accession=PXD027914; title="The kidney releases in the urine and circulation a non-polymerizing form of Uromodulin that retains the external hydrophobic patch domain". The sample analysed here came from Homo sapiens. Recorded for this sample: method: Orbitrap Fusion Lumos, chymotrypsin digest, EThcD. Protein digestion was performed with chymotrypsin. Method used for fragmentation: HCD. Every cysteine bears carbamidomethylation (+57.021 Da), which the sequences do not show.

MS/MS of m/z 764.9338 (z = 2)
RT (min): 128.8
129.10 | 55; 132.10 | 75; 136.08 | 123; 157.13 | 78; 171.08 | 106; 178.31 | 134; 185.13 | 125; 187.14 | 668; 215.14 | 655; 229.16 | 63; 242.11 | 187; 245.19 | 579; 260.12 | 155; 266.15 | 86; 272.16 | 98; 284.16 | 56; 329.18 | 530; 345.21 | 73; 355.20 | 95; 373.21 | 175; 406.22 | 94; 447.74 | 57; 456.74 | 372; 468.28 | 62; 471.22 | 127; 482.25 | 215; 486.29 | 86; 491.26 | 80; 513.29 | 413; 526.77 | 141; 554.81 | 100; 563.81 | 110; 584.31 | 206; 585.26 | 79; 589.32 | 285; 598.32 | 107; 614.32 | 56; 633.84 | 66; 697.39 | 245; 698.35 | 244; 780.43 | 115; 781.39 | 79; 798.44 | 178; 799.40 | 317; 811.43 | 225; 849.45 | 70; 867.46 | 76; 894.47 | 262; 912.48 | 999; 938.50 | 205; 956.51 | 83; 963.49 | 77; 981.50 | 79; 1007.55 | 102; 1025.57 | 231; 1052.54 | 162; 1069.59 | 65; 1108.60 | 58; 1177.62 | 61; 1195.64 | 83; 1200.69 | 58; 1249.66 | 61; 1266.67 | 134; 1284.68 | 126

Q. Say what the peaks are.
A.
- 912.48: b9
- 187.14: a2
- 215.14: b2
- 245.19: y2
- 329.18: b3
- 799.40: b8
- 894.47: b9-18
- 1025.57: b10
- 584.31: int(PSTGQI)
- 242.11: int(TSA-18)
- 373.21: int(ITSA)
- 260.12: int(TSA)
- 1266.67: b13-18
- 471.22: int(PSTGQ)
- 1284.68: b13
- 185.13: int(AL)
- 1007.55: b10-18
- 272.16: int(SAL)
- 486.29: y5-18
- 1195.64: b12-18
- 781.39: b8-18
- 157.13: int(AL-28)
- 132.10: y1
- 1200.69: y12
- 1108.60: b11-18
- 614.32: b6

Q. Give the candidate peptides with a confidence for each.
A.
1. TINPSTGQIITSALL (prob. 0.99)

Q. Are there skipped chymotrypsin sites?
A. Yes: after L14 (1 in all).

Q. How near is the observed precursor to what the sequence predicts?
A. The m/z calculates to 764.9327, so the error is +1.5 ppm.

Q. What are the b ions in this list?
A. b2, b3, b6, b8, b9, b10 and b13.

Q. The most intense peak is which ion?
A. Peak at m/z 912.48, assigned b9: the first 9 residues (TINPSTGQI), charge 1+.